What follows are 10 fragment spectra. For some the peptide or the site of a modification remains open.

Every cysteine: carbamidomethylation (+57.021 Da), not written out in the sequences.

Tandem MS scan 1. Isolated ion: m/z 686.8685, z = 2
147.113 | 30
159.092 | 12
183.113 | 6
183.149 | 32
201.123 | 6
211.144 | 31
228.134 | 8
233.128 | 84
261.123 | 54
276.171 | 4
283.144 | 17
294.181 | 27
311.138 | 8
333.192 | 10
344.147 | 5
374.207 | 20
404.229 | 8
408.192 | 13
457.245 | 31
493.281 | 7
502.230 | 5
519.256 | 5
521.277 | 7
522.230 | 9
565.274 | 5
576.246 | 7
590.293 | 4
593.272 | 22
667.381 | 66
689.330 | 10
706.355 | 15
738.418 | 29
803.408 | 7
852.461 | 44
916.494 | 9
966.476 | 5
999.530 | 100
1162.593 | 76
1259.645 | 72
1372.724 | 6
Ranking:
  IPYFNAPIYFK (confidence 99%)
Calculated monoisotopic mass: 1371.7227 Da
Residues the ladder does not order: none
Interpreted peaks:
m/z 999.53: y8
m/z 233.13: internal-PY-28
m/z 1162.59: y9
m/z 1259.65: y10
m/z 667.38: y5
m/z 261.12: internal-PY
m/z 852.46: y7
m/z 183.15: a2
m/z 457.25: y3
m/z 211.14: b2
m/z 147.11: y1
m/z 738.42: y6
m/z 294.18: y2
m/z 593.27: internal-PYFNA
m/z 374.21: b3
m/z 283.14: internal-YF-28
m/z 706.36: b6
m/z 408.19: internal-PYF
m/z 689.33: b6-17
m/z 916.49: b8
m/z 311.14: internal-YF
m/z 493.28: a4
m/z 521.28: b4
m/z 803.41: b7
m/z 1372.72: precursor
m/z 276.17: y2-18

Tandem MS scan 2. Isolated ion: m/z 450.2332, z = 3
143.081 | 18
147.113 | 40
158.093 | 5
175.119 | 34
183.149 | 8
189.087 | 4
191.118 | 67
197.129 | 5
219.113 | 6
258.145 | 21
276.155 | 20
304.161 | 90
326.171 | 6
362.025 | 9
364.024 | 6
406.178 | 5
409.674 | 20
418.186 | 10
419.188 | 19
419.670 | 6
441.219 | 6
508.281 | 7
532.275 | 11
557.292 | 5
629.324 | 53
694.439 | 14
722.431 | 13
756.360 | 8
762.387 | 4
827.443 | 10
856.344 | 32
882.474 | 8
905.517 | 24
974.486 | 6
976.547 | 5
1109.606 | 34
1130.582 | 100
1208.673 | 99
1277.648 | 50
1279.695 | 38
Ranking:
  AFDRLQENVEK (confidence 98%)
Calculated monoisotopic mass: 1347.6783 Da
Residues the ladder does not order: R4-V9
Interpreted peaks:
m/z 1130.58: y9
m/z 191.12: a2
m/z 1277.65: y10
m/z 147.11: y1
m/z 258.15: y2-18
m/z 276.16: y2
m/z 508.28: y8^2
m/z 219.11: b2

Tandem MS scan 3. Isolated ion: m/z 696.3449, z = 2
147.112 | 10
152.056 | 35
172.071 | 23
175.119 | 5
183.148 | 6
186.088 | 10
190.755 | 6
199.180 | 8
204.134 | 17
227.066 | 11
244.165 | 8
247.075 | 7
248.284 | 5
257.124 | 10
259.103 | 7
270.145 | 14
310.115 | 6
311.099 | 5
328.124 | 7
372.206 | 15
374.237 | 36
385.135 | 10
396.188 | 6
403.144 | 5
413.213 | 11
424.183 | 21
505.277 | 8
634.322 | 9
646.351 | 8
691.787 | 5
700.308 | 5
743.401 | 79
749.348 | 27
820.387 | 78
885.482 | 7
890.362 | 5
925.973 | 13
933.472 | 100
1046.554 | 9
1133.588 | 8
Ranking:
  GNSSILADEMGLGK (confidence 99%)
Calculated monoisotopic mass: 1390.6762 Da
Residues the ladder does not order: G1-N2, G11-L12
Interpreted peaks:
m/z 933.47: y9
m/z 820.39: y8
m/z 374.24: y4
m/z 749.35: y7
m/z 172.07: b2
m/z 204.13: y2
m/z 147.11: y1
m/z 634.32: y6
m/z 1046.55: y10
m/z 1133.59: y11
m/z 505.28: y5
m/z 259.10: b3
m/z 328.12: b4-18

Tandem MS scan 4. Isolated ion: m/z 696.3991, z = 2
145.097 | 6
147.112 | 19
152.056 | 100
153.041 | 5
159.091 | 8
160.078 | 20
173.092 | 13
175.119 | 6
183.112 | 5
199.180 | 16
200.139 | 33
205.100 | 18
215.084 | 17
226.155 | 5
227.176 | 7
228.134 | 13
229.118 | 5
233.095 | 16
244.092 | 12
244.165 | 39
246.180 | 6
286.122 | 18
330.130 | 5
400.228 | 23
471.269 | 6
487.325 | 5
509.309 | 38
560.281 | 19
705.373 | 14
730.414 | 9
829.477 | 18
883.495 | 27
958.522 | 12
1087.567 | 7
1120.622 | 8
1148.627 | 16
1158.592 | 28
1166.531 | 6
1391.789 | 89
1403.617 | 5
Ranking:
  ERELELIPPAPK (confidence 90%)
Calculated monoisotopic mass: 1390.7820 Da
Residues the ladder does not order: E1-I7, P8-A10
Interpreted peaks:
m/z 1391.79: precursor
m/z 244.17: y2
m/z 509.31: y5
m/z 147.11: y1
m/z 1148.63: b10
m/z 226.16: y2-18

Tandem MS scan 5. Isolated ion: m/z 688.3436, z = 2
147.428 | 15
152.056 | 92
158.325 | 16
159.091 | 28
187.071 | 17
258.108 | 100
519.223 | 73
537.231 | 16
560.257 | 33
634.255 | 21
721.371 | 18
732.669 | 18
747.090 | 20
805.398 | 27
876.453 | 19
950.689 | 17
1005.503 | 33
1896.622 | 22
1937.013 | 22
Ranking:
  DAALEAIDEMIGK (confidence 90%)
Calculated monoisotopic mass: 1374.6701 Da
Residues the ladder does not order: D1-A2, I7-K13
Interpreted peaks:
m/z 258.11: b3
m/z 1005.50: y9
m/z 805.40: y7
m/z 876.45: y8
m/z 187.07: b2

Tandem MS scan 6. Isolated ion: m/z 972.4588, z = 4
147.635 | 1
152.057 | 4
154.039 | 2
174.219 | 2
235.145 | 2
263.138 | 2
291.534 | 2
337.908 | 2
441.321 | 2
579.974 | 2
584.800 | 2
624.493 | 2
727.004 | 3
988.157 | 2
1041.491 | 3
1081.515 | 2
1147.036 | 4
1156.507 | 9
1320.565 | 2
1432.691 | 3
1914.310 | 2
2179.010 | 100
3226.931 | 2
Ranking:
  YVGYESAGTVEYLYLPASEGQEEHYYFLELNPR (confidence 60%)
Interpreted peaks:
m/z 2179.01: y18
m/z 1156.51: b11
m/z 1041.49: y17^2
m/z 727.00: y18^3
m/z 1432.69: b13
m/z 235.15: a2
m/z 1081.52: y18-17^2
m/z 263.14: b2

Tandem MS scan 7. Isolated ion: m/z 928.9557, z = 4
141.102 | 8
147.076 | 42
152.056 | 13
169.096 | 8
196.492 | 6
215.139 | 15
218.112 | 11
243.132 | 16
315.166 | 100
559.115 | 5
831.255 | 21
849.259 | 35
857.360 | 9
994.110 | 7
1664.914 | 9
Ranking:
  EILGTAQSVGCTIDGQHPHDIIESIANGEIEIPAQ (confidence 60%)
Interpreted peaks:
m/z 315.17: y3
m/z 147.08: y1
m/z 243.13: b2
m/z 215.14: a2
m/z 218.11: y2
m/z 141.10: internal-PA-28
m/z 169.10: internal-PA

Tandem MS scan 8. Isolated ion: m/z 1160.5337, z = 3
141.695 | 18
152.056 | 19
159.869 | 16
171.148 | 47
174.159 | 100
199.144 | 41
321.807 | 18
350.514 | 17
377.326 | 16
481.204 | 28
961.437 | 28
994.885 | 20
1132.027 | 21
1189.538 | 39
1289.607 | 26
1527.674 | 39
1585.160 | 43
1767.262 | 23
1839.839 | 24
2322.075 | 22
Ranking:
  VVLDGEECSIDILDTAGQEDYSAIRDNYYR (confidence 60%)
Interpreted peaks:
m/z 171.15: a2
m/z 199.14: b2
m/z 1189.54: y20^2
m/z 961.44: y16^2
m/z 1289.61: y22^2
m/z 1132.03: y19^2

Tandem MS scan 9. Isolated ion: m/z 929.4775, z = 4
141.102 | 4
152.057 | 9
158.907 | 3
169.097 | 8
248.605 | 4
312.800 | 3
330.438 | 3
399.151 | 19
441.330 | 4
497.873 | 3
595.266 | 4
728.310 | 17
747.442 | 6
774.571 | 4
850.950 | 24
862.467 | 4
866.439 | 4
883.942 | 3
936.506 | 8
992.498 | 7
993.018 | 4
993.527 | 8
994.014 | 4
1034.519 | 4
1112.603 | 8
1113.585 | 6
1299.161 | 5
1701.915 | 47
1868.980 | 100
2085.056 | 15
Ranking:
  GSITSVQAIYVPADDLTDPAPATTFAHLDATTVLSR (confidence 60%)
Interpreted peaks:
m/z 1868.98: y18
m/z 850.95: y16^2
m/z 399.15: internal-PADD
m/z 2085.06: y20
m/z 1112.60: y10
m/z 169.10: internal-PA
m/z 141.10: internal-PA-28
m/z 862.47: y8
m/z 1034.52: y20-17^2

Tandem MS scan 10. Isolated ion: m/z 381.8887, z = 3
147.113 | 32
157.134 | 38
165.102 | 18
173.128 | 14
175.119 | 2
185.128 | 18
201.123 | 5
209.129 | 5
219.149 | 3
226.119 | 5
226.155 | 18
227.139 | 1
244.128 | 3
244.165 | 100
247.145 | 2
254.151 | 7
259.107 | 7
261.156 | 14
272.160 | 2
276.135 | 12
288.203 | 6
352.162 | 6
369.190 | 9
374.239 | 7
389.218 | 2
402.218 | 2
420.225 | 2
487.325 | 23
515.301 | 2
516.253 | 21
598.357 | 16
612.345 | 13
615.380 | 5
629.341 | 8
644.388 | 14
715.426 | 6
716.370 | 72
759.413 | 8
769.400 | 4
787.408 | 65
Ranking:
  LASLFPRDPK (confidence 95%)
Calculated monoisotopic mass: 1142.6448 Da
Residues the ladder does not order: L1-A2, P6-D8
Interpreted peaks:
m/z 244.17: y2
m/z 157.13: a2
m/z 147.11: y1
m/z 516.25: internal-FPRD
m/z 185.13: b2
m/z 226.16: y2-18
m/z 612.35: y5
m/z 369.19: internal-PRD
m/z 759.41: y6
m/z 254.15: b3-18
m/z 272.16: b3
m/z 227.14: y2-17

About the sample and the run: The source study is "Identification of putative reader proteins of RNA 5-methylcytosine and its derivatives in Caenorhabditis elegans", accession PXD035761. The material is from Caenorhabditis elegans. Cleavage enzyme: trypsin. Instrument = Q Exactive. Where isotope peaks gave a fragment's charge, it was converted to its singly charged m/z.